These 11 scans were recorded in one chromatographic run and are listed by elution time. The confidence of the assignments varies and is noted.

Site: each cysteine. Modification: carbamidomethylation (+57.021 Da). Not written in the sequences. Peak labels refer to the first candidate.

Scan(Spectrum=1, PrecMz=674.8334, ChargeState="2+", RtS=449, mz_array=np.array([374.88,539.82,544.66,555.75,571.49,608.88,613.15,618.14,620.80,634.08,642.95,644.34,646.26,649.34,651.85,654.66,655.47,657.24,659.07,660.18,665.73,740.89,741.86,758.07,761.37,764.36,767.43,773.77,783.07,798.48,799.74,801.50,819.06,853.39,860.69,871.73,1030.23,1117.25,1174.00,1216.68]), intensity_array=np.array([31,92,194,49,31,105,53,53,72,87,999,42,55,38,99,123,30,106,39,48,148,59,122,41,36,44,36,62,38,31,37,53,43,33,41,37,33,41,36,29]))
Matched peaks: 801.50: y(7), 649.34: a(6), 544.66: y(10)^2+ or y(5), 665.73: p-H2O^2+
Suggested sequence: LM(ox)TGEEKPQSGR
Confidence: 90%
Alternatives: none found
Chemical formula: C54H93N17O21S; Intensity explained: 13%

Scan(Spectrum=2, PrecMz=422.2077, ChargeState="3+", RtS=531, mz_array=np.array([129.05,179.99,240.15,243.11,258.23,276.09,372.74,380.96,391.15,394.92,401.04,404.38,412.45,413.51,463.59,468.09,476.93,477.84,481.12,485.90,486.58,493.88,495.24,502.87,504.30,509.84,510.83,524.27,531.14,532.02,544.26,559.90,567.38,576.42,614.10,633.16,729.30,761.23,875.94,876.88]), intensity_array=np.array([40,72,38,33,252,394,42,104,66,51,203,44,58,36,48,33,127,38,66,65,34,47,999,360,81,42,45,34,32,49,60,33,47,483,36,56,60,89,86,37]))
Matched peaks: 276.09: y(2) +EK, 391.15: y(3) +D, 504.30: y(4) +I, 633.16: y(5) +E, 502.87: y(8)^2+ +NKE, 576.42: y(9)^2+ +M(ox), 761.23: b(6), 380.96: b(6)^2+, 495.24: b(8)^2+ +ID, 559.90: b(9)^2+ +E, 129.05: y(1)-H2O, 258.23: y(2)-H2O
Suggested sequence: IM(ox)NKEEIDEK
Confidence: 99%
Alternatives: none found
Chemical formula: C52H89N13O21S; Intensity explained: 65%

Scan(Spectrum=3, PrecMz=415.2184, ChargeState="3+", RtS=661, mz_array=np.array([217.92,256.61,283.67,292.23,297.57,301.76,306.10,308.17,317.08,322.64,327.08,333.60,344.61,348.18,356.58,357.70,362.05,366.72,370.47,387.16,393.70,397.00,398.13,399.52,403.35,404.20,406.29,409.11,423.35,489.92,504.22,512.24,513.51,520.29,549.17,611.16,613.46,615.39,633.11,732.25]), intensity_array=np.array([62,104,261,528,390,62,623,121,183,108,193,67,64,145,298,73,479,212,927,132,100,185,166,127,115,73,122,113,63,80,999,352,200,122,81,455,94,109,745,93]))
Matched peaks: 217.92: y(2) +AK, 504.22: y(5) +GND, 633.11: y(6) +E, 317.08: y(6)^2+, 732.25: y(7) +V, 366.72: y(7)^2+, 512.24: b(5), 256.61: b(5)^2+, 611.16: b(6) +V, 306.10: b(6)^2+, 370.47: b(7)^2+ +E, 399.52: b(8)^2+ +G, 513.51: b(10)^2+ +ND, 549.17: b(11)^2+ +A
Suggested sequence: ARGINVEGNDAK
Confidence: 99%
Alternatives: none found
Chemical formula: C50H86N18O19; Intensity explained: 55%

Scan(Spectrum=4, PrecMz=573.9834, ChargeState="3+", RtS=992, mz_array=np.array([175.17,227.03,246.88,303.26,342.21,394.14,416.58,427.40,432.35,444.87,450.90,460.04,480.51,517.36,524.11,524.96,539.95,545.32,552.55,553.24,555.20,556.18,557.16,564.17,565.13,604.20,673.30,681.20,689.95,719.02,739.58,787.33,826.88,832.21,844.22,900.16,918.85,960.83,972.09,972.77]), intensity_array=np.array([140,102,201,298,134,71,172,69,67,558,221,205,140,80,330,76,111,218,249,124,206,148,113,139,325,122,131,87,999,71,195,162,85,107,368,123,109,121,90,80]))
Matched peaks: 175.17: y(1) +R, 960.83: y(9), 689.95: y(13)^2+, 739.58: y(14)^2+ +V, 832.21: y(16)^2+ +GK, 555.20: y(16)^3+, 342.21: b(4), 444.87: b(9)^2+, 480.51: b(10)^2+ +A, 681.20: y(13)-H2O^2+, 416.58: y(4) or y(8)^2+
Suggested sequence: GGKVPAHIQAM(ox)VVPGSR
Confidence: 90%
Alternatives: none found
Chemical formula: C74H126N24O21S; Intensity explained: 39%

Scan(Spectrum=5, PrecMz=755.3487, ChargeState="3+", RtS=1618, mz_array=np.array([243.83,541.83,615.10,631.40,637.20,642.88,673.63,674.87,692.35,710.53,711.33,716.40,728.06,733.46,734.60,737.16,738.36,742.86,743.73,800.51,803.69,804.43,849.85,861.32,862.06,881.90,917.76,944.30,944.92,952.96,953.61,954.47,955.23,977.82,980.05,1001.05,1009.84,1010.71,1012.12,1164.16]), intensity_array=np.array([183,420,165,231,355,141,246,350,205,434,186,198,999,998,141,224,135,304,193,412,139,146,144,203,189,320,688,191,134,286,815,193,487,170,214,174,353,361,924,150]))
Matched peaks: 541.83: y(9)^2+, 642.88: y(11)^2+ +SD, 692.35: y(12)^2+ +V, 800.51: y(14)^2+ +TD, 881.90: y(15)^2+ +Y, 955.23: y(16)^2+ +M(ox), 1012.12: y(17)^2+ +I, 980.05: b(17)^2+
Suggested sequence: QIIM(ox)YTDVSDVKM(ox)EEGSMR
Confidence: 75%
Alternatives: QIIM(ox)YTDVSDVKMEEGSM(ox)R (prob. 15%)

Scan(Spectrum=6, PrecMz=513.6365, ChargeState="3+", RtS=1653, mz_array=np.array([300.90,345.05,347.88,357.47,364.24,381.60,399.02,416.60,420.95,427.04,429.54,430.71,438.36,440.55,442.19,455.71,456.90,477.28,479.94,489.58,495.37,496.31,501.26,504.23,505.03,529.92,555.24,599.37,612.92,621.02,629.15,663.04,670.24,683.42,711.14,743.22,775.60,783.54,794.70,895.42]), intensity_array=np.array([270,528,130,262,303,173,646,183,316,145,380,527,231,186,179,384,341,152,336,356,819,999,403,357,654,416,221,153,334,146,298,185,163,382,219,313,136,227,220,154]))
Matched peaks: 529.92: y(5), 629.15: y(6) +V, 743.22: y(7) +N, 442.19: b(4), 555.24: b(5) +L, 683.42: b(7) +AG, 399.02: b(8)^2+ +L, 455.71: b(9)^2+ +N, 505.03: b(10)^2+ +V
Suggested sequence: KIAELAGLNVPANTK
Confidence: 99%
Alternatives: none found
Chemical formula: C68H119N19O21; Intensity explained: 27%

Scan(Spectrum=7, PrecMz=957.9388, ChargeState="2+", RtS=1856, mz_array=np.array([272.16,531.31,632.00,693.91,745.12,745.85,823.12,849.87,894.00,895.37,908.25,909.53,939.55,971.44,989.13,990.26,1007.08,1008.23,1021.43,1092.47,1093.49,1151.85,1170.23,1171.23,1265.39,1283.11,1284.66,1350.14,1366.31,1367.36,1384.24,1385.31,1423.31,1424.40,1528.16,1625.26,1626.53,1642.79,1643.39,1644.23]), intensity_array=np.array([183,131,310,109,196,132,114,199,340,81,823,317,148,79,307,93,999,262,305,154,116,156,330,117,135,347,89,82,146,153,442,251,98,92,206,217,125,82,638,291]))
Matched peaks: 272.16: y(2) +PR, 632.00: y(6), 745.12: y(7) +L, 908.25: y(8) +Y, 1021.43: y(9) +I, 1092.47: y(10) +A, 849.87: y(15)^2+, 693.91: b(6), 823.12: b(7) +E, 894.00: b(8) +A, 1007.08: b(9) +I, 1170.23: b(10) +Y, 1283.11: b(11) +L, 1384.24: b(12) +T, 1643.39: b(15) +GSD, 989.13: b(9)-H2O, 1265.39: b(11)-H2O, 1366.31: b(12)-H2O, 1367.36: b(12)-NH3, 1423.31: b(13)-H2O, 1625.26: b(15)-H2O, 1626.53: b(15)-NH3, 990.26: b(9)-H2O M+1, 1008.23: b(9) M+1, 1093.49: y(10) M+1, 1171.23: b(10) M+1, 1385.31: b(12) M+1, 1644.23: b(15) M+1
Suggested sequence: TDYGQEEAIYLTGSDPR
Confidence: 99%
Alternatives: none found
Chemical formula: C82H123N21O32; Intensity explained: 83%

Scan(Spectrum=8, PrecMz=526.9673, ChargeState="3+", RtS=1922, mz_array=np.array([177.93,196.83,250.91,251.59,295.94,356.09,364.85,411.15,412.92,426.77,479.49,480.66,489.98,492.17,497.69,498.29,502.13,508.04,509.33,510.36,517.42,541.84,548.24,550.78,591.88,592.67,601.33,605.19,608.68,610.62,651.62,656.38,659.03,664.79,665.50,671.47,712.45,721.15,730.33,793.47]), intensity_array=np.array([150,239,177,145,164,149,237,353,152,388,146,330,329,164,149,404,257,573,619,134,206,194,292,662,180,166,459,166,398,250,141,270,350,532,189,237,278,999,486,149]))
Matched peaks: 502.13: y(5), 251.59: y(5)^2+, 601.33: y(6) +V, 730.33: y(7) +E, 550.78: y(10)^2+ +LEK, 608.68: y(11)^2+ +D, 664.79: y(12)^2+ +I, 250.91: b(2) +HI, 489.98: b(8)^2+, 610.62: b(11)^2+ +VAA, 541.84: y(10)-H2O^2+, 721.15: b(6) or y(13)^2+
Suggested sequence: HIIDLEKEVAANVK
Confidence: 99%
Alternatives: none found
Chemical formula: C70H119N19O22; Intensity explained: 41%

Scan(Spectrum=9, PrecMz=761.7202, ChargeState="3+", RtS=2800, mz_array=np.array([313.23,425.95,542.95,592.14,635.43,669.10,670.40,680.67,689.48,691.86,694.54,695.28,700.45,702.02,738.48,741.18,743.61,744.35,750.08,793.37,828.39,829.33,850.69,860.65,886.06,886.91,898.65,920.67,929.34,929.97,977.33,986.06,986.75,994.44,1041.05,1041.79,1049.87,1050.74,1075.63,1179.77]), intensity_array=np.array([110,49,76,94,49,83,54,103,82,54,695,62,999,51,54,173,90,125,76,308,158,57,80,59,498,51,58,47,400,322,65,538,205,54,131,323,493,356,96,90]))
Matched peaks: 669.10: y(10)^2+, 793.37: y(12)^2+ +FT, 886.06: y(14)^2+ +NA, 929.34: y(15)^2+ +S, 986.06: y(16)^2+ +L, 1049.87: y(17)^2+ +Q, 700.45: y(17)^3+, 313.23: b(3) +AIQ, 920.67: y(15)-H2O^2+, 1041.05: y(17)-H2O^2+, 828.39: b(8)-NH3, 670.40: a(7), 829.33: b(8)-NH3 M+1
Suggested sequence: AIQLSNAFTNEEWTLFDRK
Confidence: 90%
Alternatives: none found
Chemical formula: C103H155N27O32; Intensity explained: 52%

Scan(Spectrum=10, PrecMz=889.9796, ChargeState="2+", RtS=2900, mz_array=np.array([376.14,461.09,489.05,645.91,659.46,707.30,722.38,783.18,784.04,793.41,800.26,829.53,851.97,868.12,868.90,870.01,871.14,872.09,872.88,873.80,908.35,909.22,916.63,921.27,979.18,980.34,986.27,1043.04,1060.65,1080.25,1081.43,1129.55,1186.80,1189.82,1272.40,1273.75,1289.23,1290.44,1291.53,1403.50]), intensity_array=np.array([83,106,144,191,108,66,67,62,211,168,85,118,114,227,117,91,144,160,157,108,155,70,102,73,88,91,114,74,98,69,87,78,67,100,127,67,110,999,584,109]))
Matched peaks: 793.41: y(7), 908.35: y(8) +D, 979.18: y(9) +A, 1080.25: y(10) +T, 1290.44: y(12) +PL, 645.91: y(12)^2+, 1403.50: y(13) +L, 784.04: y(14)^2+ +Y, 376.14: b(3) +LVY, 489.05: b(4) +L, 800.26: b(7) +PLT, 871.14: b(8) +A, 986.27: b(9) +D, 1272.40: y(12)-H2O, 783.18: b(7)-NH3, 461.09: a(4), 909.22: y(8) M+1, 1291.53: y(12) M+1
Suggested sequence: LVYLPLTADGFVDVEK
Confidence: 99%
Alternatives: none found
Chemical formula: C84H131N17O25; Intensity explained: 61%

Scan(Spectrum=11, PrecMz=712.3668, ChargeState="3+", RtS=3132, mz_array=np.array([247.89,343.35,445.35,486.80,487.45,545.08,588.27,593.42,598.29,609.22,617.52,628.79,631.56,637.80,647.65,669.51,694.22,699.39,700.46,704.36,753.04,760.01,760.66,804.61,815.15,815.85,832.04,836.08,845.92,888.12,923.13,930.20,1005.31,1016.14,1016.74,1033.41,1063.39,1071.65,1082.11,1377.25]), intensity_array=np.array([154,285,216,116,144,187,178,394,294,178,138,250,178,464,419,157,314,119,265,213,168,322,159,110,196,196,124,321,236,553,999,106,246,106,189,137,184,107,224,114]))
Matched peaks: 343.35: y(3) +APR, 545.08: y(5) +TT, 487.45: b(5), 647.65: b(13)^2+, 760.66: b(15)^2+ +LL, 598.29: y(6)-H2O, 888.12: b(18)-H2O^2+
Suggested sequence: MANGIADDFVSTALLATTAPR
Confidence: 60%
Alternatives: none found

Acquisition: Taxon: Trichococcus patagoniensis. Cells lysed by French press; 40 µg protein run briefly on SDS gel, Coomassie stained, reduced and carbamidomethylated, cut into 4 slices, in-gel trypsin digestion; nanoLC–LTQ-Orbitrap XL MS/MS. The sample: strain: DSM 18806T; material: cells; treatment: growth at 30 °C; extract: French press lysate, in-gel tryptic digest; fraction: gel slice b. Digest: trypsin. The method of fragmentation was CID. Expect fragment mass errors of up to 0.5 m/z.